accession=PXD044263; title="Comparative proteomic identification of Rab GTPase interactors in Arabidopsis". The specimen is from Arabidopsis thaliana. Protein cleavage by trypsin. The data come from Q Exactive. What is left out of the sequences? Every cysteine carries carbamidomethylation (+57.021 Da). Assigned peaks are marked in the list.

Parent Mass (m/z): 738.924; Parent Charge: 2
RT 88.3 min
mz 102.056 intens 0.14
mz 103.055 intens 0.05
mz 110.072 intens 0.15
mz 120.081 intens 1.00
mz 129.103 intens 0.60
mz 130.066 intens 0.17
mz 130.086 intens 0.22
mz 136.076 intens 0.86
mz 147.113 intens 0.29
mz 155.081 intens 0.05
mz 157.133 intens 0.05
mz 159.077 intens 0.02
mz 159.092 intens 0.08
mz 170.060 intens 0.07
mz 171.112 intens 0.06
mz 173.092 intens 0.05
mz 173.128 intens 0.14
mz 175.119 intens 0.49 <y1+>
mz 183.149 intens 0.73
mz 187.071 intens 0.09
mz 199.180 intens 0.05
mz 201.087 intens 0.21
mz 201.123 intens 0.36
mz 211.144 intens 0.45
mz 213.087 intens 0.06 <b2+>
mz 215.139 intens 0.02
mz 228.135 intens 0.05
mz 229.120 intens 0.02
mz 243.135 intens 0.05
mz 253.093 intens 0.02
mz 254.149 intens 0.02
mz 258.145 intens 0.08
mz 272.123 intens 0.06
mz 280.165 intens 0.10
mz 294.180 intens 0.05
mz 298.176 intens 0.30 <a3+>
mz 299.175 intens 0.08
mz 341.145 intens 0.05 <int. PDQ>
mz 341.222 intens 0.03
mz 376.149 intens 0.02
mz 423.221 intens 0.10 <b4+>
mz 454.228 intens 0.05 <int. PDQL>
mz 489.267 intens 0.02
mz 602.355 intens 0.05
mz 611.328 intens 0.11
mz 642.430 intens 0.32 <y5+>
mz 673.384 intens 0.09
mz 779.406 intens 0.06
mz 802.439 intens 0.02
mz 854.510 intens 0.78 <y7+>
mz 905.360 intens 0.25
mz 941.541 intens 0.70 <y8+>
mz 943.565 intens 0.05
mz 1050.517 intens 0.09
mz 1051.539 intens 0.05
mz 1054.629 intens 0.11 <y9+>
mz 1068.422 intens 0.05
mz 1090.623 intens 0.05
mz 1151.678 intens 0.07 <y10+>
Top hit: (-17.03)-QTLPLSPDQLLLR, 99%
Mods: cyclisation to pyroglutamate on the N-terminus | Formula: C67H113N17O20 | Share of listed intensity explained: 29% | Bond coverage: 7 of 12 | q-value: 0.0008 | Source protein: Phospholipid-transporting ATPase 3 (ALA3, Q9XIE6) | Neutral mass: 1475.833 Da